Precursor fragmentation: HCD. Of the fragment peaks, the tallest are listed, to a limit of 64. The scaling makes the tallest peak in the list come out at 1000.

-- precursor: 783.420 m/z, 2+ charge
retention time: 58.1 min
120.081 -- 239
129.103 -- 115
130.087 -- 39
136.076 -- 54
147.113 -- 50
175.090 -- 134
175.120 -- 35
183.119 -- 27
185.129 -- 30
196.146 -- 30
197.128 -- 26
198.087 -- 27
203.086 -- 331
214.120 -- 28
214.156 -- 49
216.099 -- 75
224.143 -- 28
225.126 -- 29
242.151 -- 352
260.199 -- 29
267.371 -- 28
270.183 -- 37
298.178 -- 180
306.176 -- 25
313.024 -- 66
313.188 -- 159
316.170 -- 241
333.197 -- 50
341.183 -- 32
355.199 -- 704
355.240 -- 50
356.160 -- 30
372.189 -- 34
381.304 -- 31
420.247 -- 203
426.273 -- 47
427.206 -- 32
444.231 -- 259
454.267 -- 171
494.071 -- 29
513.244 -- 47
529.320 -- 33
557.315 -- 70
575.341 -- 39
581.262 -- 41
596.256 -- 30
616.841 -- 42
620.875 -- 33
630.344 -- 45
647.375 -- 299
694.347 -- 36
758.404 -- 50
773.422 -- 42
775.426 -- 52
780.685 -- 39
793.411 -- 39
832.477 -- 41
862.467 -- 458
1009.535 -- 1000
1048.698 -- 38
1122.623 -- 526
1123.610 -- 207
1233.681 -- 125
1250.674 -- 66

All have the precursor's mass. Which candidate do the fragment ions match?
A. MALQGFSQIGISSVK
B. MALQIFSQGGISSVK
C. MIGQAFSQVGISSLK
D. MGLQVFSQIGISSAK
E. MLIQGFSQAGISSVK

It's B: MALQIFSQGGISSVK. b and y ions that find a matching peak: 7 for A, 11 for B, 2 for C, 1 for D and 2 for E.

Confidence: 0.90
Interpreted peaks: y10 = 1009.535; y11 = 1122.623; y9 = 862.467; int(LQ) = 242.151; b2 = 203.086; y7 = 647.375; b4 = 444.231; b3 = 316.170; immonium F = 120.081; y4 = 420.247; int(ALQ) = 313.188; a2 = 175.090; y1-H2O = 129.103; int(SQ) = 216.099; b5 = 557.315; y12 = 1250.674; y1 = 147.113; y8-NH3 = 758.404; int(LQ-CO) = 214.156; int(ALQI) = 426.273; y7-NH3 = 630.344; y12-H2O²⁺ = 616.841; y1-NH3 = 130.087; a5 = 529.320; b4-NH3 = 427.206; int(AL) = 185.129; int(SQ-H2O) = 198.087